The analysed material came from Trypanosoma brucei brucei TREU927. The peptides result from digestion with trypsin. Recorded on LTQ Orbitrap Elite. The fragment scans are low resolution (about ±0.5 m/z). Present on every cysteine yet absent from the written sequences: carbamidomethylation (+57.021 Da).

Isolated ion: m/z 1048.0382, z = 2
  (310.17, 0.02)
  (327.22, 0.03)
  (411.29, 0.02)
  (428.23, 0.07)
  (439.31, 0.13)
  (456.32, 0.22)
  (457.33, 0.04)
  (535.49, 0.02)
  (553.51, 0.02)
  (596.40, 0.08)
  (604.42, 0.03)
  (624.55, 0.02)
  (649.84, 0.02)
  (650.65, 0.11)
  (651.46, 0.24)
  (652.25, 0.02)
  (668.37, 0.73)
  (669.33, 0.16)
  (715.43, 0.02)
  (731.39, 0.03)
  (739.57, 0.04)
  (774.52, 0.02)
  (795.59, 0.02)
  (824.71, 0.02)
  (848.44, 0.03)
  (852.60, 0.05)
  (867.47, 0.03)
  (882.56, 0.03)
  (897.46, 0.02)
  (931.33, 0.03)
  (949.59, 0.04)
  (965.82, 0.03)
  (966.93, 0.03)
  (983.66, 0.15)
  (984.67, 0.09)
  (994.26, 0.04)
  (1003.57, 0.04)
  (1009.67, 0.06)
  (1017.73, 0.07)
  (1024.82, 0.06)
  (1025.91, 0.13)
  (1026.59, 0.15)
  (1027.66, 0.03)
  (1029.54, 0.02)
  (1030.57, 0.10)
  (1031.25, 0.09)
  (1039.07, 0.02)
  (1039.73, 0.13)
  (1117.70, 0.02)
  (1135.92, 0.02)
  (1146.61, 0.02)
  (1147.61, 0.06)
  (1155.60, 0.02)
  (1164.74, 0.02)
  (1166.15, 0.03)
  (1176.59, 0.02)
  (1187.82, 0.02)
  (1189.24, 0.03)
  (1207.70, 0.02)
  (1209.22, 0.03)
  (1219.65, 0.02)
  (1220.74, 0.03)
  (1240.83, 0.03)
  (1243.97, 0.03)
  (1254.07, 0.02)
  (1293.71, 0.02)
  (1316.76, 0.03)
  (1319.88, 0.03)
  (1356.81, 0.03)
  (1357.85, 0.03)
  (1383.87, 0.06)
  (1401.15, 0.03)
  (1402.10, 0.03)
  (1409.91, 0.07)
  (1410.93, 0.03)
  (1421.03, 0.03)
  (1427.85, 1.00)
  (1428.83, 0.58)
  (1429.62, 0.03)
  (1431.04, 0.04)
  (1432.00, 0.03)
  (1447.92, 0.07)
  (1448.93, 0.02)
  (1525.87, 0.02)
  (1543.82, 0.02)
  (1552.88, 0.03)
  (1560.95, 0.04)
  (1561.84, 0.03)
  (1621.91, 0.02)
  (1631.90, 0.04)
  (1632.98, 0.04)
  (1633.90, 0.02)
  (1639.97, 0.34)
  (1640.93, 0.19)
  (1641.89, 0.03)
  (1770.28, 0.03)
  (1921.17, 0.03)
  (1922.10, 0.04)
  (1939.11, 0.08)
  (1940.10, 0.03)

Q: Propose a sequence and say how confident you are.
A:
#1 RGIEPDALMYTSLIATMGR: 0.99

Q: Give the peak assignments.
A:
* 439.31 = b4-NH3
* 456.32 = b4
* 457.33 = b4 isotope
* 553.51 = b5
* 650.65 = b6-H2O
* 651.46 = b6-NH3
* 668.37 = b6
* 669.33 = b6 isotope
* 739.57 = b7
* 848.44 = y8
* 852.60 = b8
* 949.59 = y9
* 983.66 = b9
* 984.67 = b9 isotope
* 1146.61 = b10
* 1316.76 = b12-H2O
* 1356.81 = y12
* 1409.91 = y13-H2O
* 1427.85 = y13
* 1428.83 = y13 isotope
* 1447.92 = b13
* 1448.93 = b13 isotope
* 1525.87 = y14-NH3
* 1543.82 = b14-NH3
* 1560.95 = b14
* 1561.84 = b14 isotope
* 1621.91 = y15-H2O
* 1631.90 = b15
* 1632.98 = b15 isotope
* 1639.97 = y15
* 1640.93 = y15 isotope
* 1939.11 = y18
* 1940.10 = y18 isotope